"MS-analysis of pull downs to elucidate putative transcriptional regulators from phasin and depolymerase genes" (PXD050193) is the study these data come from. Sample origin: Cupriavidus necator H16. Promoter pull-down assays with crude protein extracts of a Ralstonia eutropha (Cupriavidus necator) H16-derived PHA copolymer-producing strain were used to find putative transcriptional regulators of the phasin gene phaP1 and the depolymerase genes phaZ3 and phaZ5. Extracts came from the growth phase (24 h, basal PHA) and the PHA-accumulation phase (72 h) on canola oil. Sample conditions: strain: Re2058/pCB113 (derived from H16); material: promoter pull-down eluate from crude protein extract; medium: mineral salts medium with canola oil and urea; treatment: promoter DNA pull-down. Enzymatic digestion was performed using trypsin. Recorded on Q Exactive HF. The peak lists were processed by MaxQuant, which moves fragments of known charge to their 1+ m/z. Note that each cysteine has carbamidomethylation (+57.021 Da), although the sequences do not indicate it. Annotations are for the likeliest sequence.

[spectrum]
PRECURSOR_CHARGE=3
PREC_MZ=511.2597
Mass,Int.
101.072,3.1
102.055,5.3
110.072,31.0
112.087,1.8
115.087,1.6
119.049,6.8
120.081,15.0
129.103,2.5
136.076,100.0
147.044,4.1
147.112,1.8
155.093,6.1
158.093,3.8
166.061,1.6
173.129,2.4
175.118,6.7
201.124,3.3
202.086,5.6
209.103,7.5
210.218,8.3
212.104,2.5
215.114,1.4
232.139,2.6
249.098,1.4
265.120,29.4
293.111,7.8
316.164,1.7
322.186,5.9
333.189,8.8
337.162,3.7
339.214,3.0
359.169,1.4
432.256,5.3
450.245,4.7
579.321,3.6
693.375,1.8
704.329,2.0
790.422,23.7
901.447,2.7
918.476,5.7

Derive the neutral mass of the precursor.
Multiplying (m/z − 1.00728) by 3 gives a neutral mass of 1530.757 Da.

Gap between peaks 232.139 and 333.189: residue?
The two peaks differ by 101.050; this matches threonine (T), residue mass 101.048.

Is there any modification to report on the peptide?
No reportable modification.

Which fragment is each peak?
175.118: y1 +R, 232.139: y2 +G, 333.189: y3 +T, 432.256: y4 +V, 579.321: y5 +F, 693.375: y6 +N, 790.422: y7 +P, 918.476: y8 +Q, 293.111: b2 +YE, 158.093: y1-17, 215.114: y2-17, 316.164: y3-17, 901.447: y8-17, 265.120: a2, 173.129: internal VT-28, 201.124: internal VT, 209.103: internal AH, 212.104: internal PN, 322.186: internal LAH, 337.162: internal AHQ, 359.169: internal PNF, 450.245: internal LAHQ, 101.072: imm Q, 102.055: imm E, 110.072: imm H, 112.087: imm R-17, 120.081: imm F, 136.076: imm Y

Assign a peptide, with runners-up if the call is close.
* YELAHQPNFVTGR, secure